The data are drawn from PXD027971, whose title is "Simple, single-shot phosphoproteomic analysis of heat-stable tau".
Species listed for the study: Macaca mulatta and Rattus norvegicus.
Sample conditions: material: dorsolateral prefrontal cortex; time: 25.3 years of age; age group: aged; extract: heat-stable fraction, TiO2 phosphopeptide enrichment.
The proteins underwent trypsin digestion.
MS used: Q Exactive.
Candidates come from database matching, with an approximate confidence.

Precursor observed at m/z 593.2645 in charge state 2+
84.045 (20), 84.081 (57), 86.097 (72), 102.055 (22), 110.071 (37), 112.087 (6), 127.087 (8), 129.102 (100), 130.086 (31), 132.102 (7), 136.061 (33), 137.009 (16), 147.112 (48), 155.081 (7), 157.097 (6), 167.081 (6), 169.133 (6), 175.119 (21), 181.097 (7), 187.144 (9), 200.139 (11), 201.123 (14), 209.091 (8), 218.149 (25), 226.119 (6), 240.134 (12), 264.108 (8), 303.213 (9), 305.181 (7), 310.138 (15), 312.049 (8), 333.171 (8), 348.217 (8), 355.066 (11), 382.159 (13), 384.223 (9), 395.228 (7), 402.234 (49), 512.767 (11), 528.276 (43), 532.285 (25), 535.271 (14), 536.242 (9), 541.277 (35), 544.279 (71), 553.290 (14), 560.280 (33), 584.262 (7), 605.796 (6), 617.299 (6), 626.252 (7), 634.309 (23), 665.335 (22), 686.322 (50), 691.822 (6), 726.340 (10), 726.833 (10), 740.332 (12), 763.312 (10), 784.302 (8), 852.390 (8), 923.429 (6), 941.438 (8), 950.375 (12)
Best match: (-17.03)-QPTLHGS(+79.97)PSAK
Confidence in the match: 0.90
Modifications: cyclisation to pyroglutamate on the N-terminus and phosphorylation on S7 | Monoisotopic mass: 1184.5227 Da | Precursor error: -7.0 ppm | Cleavages seen: 9 of 10 | Observed mass: 1184.514 Da
Peak labels: a(1) (84.05), immonium K-17 (84.08), immonium L/I (86.10), immonium H (110.07), y(1)-18 (129.10), y(1)-17 (130.09), y(1) (147.11), a(2) (181.10), y(2)-18 (200.14), y(2)-17 (201.12), b(2) (209.09), y(2) (218.15), y(3) (305.18), b(3) (310.14), y(7)-98(2+) (333.17), y(7)(2+) (382.16), y(4)-18 (384.22), y(4) (402.23), y(6)-98 (528.28), a(5) (532.29), prec-98(2+) (544.28), b(5) (560.28), prec-18(2+) (584.26), b(6) (617.30), y(6) (626.25), y(7)-98 (665.34), b(7)-98 (686.32), y(7) (763.31), b(7) (784.30), b(10)-98 (941.44), b(9)-18 (950.38)